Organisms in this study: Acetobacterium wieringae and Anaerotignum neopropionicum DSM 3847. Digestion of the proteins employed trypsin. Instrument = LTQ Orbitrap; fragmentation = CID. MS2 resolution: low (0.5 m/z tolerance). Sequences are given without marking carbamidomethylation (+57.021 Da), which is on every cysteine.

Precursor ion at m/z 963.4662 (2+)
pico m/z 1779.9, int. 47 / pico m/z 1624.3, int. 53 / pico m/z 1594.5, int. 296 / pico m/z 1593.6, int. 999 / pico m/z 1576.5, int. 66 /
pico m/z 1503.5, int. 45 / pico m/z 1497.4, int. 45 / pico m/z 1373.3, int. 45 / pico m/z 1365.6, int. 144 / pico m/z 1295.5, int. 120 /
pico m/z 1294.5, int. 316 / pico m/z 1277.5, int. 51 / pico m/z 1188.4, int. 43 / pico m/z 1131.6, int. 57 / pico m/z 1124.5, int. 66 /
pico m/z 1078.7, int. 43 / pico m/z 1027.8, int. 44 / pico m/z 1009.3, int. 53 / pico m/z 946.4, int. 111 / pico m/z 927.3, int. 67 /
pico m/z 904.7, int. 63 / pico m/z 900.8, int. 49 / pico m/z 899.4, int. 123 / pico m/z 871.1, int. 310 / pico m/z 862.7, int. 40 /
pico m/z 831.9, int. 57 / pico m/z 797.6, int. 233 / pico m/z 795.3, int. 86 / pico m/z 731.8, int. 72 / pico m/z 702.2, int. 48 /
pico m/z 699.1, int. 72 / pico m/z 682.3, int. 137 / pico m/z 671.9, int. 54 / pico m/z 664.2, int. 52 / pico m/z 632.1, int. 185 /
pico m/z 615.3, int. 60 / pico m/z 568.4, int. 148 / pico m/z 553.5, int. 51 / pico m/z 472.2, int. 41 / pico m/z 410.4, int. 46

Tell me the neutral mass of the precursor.
From (m/z − 1.00728) × 2 we get 1924.918 Da.

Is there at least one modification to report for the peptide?
Yes. Modification(s): oxidation on M3.

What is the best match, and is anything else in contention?
NAM(+15.99)PMAGIDTLIEFMQK
P(correct): 0.99
Close rivals: none

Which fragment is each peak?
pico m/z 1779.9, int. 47 [b16] / pico m/z 1624.3, int. 53 [?] / pico m/z 1594.5, int. 296 [y14 M+1] / pico m/z 1593.6, int. 999 [y14] / pico m/z 1576.5, int. 66 [?] /
pico m/z 1503.5, int. 45 [b14-NH3] / pico m/z 1497.4, int. 45 [?] / pico m/z 1373.3, int. 45 [b13] / pico m/z 1365.6, int. 144 [y12] / pico m/z 1295.5, int. 120 [y11 M+1] /
pico m/z 1294.5, int. 316 [y11] / pico m/z 1277.5, int. 51 [y11-NH3] / pico m/z 1188.4, int. 43 [?] / pico m/z 1131.6, int. 57 [b11] / pico m/z 1124.5, int. 66 [y9] /
pico m/z 1078.7, int. 43 [?] / pico m/z 1027.8, int. 44 [?] / pico m/z 1009.3, int. 53 [y8] / pico m/z 946.4, int. 111 [?] / pico m/z 927.3, int. 67 [?] /
pico m/z 904.7, int. 63 [?] / pico m/z 900.8, int. 49 [?] / pico m/z 899.4, int. 123 [b9-H2O] / pico m/z 871.1, int. 310 [y15^2+] / pico m/z 862.7, int. 40 [?] /
pico m/z 831.9, int. 57 [?] / pico m/z 797.6, int. 233 [y14^2+] / pico m/z 795.3, int. 86 [y6] / pico m/z 731.8, int. 72 [?] / pico m/z 702.2, int. 48 [?] /
pico m/z 699.1, int. 72 [?] / pico m/z 682.3, int. 137 [y5] / pico m/z 671.9, int. 54 [?] / pico m/z 664.2, int. 52 [y5-H2O] / pico m/z 632.1, int. 185 [b6] /
pico m/z 615.3, int. 60 [b6-NH3] / pico m/z 568.4, int. 148 [?] / pico m/z 553.5, int. 51 [?] / pico m/z 472.2, int. 41 [?] / pico m/z 410.4, int. 46 [?]

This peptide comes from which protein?
Phosphoserine aminotransferase (serC, A0A1F2PKG2, Acetobacterium wieringae), residues 340 to 356.

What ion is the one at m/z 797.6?
The peak at m/z 797.6 belongs to y14^2+, i.e. the last 14 residues (PMAGIDTLIEFMQK), charge 2+.